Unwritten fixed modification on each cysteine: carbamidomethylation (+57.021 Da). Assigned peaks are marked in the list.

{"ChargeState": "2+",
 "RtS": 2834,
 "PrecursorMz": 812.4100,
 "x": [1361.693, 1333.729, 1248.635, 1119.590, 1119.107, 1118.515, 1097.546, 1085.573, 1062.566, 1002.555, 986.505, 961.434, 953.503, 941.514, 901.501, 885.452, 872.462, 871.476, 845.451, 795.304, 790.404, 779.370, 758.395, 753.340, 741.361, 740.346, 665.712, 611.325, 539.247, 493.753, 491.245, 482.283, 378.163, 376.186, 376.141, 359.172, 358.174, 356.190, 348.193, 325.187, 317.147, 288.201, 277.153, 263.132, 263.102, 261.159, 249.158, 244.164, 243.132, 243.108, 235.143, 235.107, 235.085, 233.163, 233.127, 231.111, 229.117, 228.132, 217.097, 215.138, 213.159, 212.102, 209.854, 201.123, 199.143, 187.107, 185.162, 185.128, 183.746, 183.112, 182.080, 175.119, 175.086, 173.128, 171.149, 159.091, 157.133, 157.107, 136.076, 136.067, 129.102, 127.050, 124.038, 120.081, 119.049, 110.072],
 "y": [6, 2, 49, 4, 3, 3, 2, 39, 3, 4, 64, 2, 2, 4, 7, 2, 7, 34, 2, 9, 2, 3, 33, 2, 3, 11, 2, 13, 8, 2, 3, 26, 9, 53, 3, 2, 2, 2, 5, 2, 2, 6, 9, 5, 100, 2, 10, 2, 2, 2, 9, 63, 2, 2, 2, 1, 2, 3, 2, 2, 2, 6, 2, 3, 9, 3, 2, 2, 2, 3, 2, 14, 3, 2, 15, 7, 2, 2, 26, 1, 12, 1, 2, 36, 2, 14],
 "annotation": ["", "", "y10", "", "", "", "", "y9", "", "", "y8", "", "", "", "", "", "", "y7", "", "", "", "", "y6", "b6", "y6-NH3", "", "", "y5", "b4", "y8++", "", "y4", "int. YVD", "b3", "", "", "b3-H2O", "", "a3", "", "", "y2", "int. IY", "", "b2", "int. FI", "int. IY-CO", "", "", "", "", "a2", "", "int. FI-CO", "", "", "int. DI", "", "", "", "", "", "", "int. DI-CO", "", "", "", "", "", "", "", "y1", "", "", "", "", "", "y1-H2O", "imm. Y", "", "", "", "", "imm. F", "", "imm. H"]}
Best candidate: DFIYVDIFEGHLR
Conf.: 0.99
Intensity explained: 76% | Bonds covered: 10 of 12 | Protein: Chondroitin sulfate proteoglycan 4 (CSPG4, Q6UVK1) | Precursor neutral mass: 1622.805 Da

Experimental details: Organism: Homo sapiens. Conditions of this sample: material: urine; clinical group: healthy; extract: protein fraction (ultrafiltration retentate, digested); fraction: fraction 7-9; method: LC-MS/MS, Q Exactive. Precursor fragmentation: HCD.